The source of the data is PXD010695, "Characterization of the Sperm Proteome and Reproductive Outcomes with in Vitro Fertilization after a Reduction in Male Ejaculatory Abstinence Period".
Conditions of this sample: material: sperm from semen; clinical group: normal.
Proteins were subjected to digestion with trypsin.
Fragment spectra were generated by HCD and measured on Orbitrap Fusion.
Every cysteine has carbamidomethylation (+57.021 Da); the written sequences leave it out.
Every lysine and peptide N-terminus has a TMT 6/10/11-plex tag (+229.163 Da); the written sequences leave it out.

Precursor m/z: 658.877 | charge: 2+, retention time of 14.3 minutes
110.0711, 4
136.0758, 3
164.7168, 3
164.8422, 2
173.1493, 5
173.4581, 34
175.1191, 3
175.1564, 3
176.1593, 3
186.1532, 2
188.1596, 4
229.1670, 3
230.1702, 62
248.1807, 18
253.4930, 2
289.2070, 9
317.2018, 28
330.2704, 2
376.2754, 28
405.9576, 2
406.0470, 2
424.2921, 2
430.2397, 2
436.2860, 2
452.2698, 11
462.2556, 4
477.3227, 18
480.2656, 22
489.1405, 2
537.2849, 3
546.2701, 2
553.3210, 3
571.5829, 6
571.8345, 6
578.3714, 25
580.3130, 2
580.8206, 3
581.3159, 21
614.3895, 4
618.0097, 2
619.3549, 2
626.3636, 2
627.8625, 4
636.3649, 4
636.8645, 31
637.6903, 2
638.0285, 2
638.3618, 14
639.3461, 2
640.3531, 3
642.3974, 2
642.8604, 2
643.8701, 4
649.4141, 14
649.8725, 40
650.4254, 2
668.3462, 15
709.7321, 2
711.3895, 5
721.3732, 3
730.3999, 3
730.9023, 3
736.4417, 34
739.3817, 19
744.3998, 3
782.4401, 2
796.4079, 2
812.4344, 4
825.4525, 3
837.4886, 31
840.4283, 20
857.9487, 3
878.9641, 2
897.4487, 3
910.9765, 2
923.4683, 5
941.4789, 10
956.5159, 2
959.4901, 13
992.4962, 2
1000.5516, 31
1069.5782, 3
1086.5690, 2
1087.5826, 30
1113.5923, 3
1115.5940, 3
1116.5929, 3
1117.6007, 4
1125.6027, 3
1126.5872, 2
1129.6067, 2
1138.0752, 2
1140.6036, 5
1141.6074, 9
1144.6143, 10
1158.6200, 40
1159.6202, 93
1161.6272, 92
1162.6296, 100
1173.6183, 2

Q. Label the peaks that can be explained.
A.
136.0758: imm(Y)
230.1702: whole tag
289.2070: a1+
317.2018: b1+
376.2754: y1+
452.2698: a2+
462.2556: b2-H2O+
477.3227: y2+
480.2656: b2+
553.3210: a3+
578.3714: y3+
581.3159: b3+
640.3531: a4+
649.4141: y4+
649.8725: p-H2O++
668.3462: b4+
711.3895: a5+
721.3732: b5-H2O+
736.4417: y5+
739.3817: b5+
812.4344: a6+
837.4886: y6+
840.4283: b6+
923.4683: b7-H2O+
941.4789: b7+
1000.5516: y7+

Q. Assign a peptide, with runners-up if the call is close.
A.
- SYTSATTK 99%

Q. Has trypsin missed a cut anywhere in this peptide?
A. Missed sites: 0.

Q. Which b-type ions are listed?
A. b1, b2, b3, b4, b5, b6 and b7.

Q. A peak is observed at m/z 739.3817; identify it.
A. Identity of m/z 739.3817: b5+ - the first 5 residues (SYTSA), charge 1+.